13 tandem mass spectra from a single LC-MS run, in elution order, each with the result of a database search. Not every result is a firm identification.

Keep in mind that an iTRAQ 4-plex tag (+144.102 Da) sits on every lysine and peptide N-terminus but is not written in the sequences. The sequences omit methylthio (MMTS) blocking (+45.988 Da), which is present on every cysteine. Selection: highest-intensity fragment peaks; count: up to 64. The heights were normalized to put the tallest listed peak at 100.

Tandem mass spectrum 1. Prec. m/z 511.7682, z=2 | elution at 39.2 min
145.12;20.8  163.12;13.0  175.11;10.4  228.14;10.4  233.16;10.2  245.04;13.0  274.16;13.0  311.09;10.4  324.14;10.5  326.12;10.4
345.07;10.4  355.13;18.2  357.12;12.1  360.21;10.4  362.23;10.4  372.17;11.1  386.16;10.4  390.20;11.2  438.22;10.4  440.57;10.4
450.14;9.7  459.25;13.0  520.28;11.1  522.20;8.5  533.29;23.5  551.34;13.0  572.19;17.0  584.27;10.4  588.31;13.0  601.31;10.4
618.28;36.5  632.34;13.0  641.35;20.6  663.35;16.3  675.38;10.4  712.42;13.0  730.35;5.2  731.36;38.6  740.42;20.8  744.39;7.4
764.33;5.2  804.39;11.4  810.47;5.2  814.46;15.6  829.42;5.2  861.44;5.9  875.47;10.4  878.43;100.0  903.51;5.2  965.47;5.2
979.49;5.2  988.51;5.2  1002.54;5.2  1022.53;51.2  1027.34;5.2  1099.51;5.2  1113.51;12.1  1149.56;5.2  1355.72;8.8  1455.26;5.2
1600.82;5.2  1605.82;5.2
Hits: {"FIEENAR": 0.60}
Interpreted peaks: y5 at 618.28 | y6 at 731.36 | b4 at 663.35 | y2-18 at 228.14 | parent at 1022.53

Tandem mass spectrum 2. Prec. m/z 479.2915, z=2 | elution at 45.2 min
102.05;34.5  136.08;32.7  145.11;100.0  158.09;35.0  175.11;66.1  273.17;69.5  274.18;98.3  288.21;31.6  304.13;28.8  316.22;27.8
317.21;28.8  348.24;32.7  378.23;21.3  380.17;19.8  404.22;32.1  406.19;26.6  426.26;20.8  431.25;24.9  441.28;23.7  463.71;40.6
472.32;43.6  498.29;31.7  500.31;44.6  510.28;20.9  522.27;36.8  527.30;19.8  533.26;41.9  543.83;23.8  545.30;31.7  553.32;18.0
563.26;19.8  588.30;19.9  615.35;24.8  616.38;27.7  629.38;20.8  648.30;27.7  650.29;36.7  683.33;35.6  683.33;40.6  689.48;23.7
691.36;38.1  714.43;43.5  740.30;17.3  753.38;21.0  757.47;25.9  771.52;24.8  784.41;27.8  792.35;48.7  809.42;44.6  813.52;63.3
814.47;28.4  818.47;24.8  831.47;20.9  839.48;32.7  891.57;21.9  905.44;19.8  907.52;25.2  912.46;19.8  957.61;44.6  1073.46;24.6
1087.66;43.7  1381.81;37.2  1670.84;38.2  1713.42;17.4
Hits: not identified

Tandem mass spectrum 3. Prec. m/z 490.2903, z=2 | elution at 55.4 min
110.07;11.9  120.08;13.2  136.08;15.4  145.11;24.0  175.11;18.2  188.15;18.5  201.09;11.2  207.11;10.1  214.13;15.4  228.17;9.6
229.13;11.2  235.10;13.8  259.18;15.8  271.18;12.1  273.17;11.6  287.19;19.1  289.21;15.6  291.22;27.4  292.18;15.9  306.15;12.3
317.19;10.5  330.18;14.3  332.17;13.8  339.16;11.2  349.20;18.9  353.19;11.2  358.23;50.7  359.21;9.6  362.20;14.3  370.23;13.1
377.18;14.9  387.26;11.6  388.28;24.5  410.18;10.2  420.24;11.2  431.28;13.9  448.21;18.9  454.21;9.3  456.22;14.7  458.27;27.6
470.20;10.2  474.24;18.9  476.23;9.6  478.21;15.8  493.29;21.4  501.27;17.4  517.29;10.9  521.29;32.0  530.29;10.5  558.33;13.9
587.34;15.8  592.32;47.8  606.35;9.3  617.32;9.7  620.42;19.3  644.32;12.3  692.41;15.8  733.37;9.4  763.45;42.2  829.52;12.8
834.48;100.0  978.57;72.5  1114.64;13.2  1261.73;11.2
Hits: {"AAAYAVLR isolated at M+1": 0.40, "AAAALM(ox)K": 0.05}
Another sequence also explains some of the peaks.
Interpreted peaks, taking the likeliest candidate: y6 at 692.41 | y7 at 763.45 | b2 at 287.19 | b3 at 358.23 | b4 at 521.29 | b5 at 592.32 | y2-17 at 271.18 | a1 at 188.15 | a4 at 493.29 | AAYA internal at 377.18 | immonium Y at 136.08 | cleaved tag at 145.11

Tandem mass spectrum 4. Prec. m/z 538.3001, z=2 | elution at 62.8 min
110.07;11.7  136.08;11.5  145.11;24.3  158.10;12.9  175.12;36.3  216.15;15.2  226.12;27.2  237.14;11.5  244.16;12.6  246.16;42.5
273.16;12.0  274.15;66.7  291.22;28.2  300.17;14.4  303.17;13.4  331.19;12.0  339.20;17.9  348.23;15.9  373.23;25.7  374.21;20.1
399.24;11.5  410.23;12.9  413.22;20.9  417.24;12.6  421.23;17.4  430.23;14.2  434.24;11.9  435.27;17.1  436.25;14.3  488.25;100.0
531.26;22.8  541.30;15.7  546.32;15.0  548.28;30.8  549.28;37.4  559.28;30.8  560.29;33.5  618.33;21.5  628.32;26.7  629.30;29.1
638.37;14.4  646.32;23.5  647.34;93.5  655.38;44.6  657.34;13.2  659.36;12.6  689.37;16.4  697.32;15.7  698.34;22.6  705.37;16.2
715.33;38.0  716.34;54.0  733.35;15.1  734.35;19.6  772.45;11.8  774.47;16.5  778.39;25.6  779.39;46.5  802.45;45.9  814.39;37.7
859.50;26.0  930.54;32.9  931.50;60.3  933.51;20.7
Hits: {"EFPQLAAR": 0.60}
Interpreted peaks: y1 at 175.12 | y2 at 246.16 | y6 at 655.38 | y7 at 802.45 | b1 at 274.15 | b4 at 646.32 | y3-17 at 300.17 | y5-17 at 541.30 | y6-17 at 638.37 | b4-18 at 628.32 | b4-17 at 629.30 | PQL internal at 339.20 | PQLA internal at 410.23

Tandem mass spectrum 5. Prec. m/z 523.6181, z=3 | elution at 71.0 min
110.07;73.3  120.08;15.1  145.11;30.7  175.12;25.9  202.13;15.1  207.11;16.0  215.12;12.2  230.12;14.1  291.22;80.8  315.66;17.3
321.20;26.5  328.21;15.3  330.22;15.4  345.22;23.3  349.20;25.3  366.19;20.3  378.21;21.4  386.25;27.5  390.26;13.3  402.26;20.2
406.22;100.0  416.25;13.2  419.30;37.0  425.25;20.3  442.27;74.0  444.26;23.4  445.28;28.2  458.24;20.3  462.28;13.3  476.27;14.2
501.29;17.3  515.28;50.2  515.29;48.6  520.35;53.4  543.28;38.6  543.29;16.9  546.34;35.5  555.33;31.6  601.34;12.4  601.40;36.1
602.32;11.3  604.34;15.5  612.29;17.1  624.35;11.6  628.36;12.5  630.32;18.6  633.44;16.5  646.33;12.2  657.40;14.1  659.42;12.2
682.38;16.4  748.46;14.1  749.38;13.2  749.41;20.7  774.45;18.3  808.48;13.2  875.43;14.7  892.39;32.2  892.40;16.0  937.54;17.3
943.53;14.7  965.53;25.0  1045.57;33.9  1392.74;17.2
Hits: no confident match

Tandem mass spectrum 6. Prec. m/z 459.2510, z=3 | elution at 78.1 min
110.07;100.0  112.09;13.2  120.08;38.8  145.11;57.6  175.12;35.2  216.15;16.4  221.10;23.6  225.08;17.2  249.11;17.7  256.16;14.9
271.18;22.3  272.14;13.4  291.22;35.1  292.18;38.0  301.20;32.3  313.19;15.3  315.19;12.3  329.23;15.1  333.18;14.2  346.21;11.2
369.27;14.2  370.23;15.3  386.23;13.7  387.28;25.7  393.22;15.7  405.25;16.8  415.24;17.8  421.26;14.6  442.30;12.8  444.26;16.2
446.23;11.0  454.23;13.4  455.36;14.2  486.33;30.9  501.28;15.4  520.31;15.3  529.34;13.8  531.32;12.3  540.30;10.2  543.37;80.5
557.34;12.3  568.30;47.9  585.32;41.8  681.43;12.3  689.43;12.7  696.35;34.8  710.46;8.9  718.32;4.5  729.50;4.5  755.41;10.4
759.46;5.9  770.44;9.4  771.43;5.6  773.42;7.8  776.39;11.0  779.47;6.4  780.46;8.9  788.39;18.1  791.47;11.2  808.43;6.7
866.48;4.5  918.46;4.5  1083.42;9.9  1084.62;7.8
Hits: {"FFEQHGVVLR": 0.50}
Interpreted peaks: y1 at 175.12 | y3 at 387.28 | y5 at 543.37 | b1 at 292.18 | b3 at 568.30 | b4 at 696.35 | y2-17 at 271.18 | a3 at 540.30 | GVV internal at 256.16 | immonium H at 110.07 | immonium R-17 at 112.09 | immonium F at 120.08 | cleaved tag at 145.11

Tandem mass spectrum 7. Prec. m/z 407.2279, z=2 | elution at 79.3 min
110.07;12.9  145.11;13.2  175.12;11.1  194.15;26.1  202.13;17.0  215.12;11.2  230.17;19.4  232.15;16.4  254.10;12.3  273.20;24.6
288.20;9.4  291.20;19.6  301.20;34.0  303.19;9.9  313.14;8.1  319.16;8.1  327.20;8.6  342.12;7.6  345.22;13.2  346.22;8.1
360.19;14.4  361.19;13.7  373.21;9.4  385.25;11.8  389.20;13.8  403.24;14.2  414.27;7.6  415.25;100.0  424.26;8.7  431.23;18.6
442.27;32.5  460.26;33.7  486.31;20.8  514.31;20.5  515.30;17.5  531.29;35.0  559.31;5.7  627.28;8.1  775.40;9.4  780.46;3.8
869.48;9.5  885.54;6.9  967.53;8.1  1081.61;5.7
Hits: unknown

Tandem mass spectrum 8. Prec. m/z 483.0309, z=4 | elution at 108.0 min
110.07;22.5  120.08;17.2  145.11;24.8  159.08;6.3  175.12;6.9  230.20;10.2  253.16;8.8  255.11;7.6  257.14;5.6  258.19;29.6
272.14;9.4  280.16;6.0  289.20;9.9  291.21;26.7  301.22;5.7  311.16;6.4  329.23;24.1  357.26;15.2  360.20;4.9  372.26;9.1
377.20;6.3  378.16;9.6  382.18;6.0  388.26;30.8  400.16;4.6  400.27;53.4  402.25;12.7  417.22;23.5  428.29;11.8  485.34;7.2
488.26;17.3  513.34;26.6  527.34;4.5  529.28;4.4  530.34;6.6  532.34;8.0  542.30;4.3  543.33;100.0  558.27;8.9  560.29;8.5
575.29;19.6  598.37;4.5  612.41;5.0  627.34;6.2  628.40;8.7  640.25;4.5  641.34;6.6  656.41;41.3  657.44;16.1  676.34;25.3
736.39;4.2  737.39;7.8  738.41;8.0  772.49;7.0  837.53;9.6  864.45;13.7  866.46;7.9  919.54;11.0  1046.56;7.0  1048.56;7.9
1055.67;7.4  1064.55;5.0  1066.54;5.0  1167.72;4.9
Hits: no peptide assigned

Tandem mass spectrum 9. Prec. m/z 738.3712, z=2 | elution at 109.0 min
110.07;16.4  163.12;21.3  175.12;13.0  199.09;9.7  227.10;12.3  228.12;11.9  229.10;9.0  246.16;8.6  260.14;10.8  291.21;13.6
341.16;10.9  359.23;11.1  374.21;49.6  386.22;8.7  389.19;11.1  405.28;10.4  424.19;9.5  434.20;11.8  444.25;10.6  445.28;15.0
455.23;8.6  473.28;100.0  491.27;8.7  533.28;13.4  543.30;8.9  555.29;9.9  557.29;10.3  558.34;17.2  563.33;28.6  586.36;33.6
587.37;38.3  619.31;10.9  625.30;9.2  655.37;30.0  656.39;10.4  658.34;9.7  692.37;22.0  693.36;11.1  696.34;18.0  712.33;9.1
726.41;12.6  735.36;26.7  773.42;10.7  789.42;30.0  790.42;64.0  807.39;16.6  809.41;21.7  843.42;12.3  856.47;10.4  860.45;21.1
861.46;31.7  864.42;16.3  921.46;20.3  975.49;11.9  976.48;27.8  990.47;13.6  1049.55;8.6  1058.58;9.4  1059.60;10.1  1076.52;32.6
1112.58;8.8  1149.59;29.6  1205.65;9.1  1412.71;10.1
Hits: unidentified

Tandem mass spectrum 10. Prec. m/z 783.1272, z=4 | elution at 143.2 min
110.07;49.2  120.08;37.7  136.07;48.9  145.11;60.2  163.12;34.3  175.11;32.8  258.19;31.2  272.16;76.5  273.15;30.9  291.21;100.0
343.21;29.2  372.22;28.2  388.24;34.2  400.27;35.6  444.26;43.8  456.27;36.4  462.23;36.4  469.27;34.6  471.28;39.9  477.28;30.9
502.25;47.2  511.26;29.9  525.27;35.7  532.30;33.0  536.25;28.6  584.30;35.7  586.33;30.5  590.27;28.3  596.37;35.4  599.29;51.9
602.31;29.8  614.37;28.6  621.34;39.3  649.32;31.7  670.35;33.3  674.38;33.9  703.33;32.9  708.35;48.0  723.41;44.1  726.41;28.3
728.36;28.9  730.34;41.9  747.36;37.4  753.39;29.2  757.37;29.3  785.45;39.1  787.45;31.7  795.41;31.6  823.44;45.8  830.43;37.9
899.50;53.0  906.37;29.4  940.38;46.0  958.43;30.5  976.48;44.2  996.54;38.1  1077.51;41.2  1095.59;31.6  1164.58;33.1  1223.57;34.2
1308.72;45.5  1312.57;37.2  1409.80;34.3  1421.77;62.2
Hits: unassigned

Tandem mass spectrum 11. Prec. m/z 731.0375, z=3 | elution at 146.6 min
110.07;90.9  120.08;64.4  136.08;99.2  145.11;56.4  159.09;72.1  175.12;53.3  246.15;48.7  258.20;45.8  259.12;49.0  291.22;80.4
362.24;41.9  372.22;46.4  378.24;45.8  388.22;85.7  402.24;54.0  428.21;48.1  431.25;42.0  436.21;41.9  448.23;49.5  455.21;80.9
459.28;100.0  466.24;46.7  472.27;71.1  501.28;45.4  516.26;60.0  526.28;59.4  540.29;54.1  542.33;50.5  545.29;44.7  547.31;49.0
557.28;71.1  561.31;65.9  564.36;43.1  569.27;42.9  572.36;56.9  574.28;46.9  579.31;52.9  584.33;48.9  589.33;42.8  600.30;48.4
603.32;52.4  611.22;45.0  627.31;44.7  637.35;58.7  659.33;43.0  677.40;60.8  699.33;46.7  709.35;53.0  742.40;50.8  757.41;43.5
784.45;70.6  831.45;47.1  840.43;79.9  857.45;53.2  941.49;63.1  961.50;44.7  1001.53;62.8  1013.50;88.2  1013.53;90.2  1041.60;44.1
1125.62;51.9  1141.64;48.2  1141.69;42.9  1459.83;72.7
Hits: not identified

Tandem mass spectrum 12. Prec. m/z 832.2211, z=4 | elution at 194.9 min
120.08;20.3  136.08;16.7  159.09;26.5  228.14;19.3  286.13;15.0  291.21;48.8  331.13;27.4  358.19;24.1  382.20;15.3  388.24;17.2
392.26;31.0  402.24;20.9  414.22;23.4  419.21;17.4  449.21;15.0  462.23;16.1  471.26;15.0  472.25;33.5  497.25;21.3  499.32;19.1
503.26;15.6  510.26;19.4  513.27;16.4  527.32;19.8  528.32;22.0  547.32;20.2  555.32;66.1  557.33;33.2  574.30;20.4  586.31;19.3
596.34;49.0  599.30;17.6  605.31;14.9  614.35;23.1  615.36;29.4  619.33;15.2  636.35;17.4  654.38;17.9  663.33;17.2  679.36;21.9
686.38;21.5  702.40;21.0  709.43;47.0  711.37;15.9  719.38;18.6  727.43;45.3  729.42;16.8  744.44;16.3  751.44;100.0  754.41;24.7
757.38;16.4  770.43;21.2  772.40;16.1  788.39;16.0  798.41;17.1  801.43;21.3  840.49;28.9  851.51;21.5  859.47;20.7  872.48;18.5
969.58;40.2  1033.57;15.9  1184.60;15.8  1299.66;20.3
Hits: no confident match

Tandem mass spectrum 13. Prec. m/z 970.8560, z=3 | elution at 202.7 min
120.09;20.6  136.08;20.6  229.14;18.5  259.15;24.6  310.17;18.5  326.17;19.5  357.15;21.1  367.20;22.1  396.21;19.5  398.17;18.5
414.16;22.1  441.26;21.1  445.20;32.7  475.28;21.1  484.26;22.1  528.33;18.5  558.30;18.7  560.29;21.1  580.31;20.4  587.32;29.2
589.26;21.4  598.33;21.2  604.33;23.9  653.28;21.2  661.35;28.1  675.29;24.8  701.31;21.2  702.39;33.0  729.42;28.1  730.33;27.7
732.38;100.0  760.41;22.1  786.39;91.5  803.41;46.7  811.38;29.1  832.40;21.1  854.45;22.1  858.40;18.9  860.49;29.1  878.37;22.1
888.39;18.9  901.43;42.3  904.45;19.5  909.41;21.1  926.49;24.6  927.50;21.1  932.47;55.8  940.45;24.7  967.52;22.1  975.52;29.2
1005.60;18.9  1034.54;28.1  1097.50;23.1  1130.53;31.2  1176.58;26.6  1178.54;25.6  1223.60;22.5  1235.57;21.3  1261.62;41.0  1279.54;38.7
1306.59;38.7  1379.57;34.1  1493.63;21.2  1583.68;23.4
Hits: no reliable match

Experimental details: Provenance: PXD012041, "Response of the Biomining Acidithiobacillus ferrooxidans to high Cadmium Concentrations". Organism of origin: Acidithiobacillus ferrooxidans ATCC 53993. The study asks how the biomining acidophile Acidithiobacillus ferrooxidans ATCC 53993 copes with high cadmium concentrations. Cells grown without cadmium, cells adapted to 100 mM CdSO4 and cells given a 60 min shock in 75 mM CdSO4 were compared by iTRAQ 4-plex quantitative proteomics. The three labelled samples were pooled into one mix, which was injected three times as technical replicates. Conditions of this sample: strain: ATCC 53993; material: cells; itraq mix: control (114), adapted to 100 mM CdSO4 (115), 60 min shock in 75 mM CdSO4 (116). The protease here was trypsin. Mass spectrometer used: TripleTOF 5600.